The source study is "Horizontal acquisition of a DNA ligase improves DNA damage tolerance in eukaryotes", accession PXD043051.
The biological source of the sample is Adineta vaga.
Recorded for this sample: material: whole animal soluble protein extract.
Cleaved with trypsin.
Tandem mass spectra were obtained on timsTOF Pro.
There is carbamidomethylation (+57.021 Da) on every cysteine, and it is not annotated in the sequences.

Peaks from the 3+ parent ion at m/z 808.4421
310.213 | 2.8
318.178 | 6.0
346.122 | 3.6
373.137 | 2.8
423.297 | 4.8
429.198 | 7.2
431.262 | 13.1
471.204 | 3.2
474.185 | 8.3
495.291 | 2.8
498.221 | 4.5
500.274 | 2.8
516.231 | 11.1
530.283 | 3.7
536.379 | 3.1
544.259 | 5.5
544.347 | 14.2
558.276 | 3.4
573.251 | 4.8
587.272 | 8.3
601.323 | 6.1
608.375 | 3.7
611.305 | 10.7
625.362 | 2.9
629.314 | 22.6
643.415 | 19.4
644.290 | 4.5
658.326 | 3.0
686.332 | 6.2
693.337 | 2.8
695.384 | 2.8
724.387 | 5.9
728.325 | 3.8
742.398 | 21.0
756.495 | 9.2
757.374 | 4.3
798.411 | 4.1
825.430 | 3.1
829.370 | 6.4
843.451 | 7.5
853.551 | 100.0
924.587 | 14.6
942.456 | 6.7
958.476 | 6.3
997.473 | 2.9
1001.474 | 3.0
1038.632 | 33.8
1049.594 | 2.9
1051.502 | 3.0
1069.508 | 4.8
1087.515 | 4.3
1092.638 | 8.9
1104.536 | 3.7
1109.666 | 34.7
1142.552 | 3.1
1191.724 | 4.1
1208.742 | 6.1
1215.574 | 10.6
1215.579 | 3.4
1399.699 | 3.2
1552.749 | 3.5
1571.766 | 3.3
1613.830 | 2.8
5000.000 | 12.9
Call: AELDSLLTDEQVANAPIVILGNK
Estimated confidence: 99%
Next best: n/a
PTMs: none | Precursor error: +3.7 ppm | Intensity explained: 76% | Measured neutral mass: 2422.304 Da
Identified fragments:
ion	m/z
y8	853.551
y11	1109.666
y10	1038.632
b6	629.314
b7	742.398
y6	643.415
y9	924.587
y5	544.347
y4	431.262
b5	516.231
b6-H2O	611.305
b11	1215.574
y7	756.495
y11-NH3	1092.638
internal TDEQ	474.185
b8	843.451
b4	429.198
b9	958.476
y12	1208.742
a6	601.323
y3	318.178
b7-H2O	724.387
internal PIVI	423.297
b10-H2O	1069.508
b5-H2O	498.221
b10	1087.515
y12-NH3	1191.724
internal TDE	346.122
b15-H2O	1552.749
b8-H2O	825.430
internal PIVIL	536.379
internal PIV	310.213
internal DEQ	373.137